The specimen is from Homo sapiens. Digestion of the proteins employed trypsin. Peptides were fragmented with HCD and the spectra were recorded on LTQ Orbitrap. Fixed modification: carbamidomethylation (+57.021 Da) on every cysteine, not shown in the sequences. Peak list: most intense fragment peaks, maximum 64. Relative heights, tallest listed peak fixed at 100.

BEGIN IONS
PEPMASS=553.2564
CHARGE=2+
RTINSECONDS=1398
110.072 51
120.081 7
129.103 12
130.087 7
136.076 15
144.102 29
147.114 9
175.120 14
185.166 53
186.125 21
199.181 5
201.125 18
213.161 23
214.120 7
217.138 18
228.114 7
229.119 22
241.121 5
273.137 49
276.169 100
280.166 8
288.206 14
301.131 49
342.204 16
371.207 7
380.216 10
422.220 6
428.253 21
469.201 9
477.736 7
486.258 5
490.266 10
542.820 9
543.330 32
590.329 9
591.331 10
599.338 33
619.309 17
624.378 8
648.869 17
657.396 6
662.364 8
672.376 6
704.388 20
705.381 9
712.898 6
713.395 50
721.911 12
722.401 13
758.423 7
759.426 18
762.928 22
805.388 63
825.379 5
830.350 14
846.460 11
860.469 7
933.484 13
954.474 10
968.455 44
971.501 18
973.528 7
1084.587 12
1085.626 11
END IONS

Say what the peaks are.
immonium H at 110.072; immonium Y at 136.076; y1 at 175.120; a2 at 273.137; y2 at 276.169; b2 at 301.131; b3-H2O at 469.201; y4 at 490.266; y5 at 619.309; y6 at 805.388; b6 at 830.350; y7 at 968.455

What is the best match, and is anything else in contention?
HYWEVDTR
Conf.: high, 99%
Also possible: none in contention

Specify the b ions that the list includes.
b2 and b6.

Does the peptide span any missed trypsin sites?
No missed sites.

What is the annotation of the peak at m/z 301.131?
m/z: 301.131 | Ion: b2 | Description: the first 2 residues (HY), charge 1+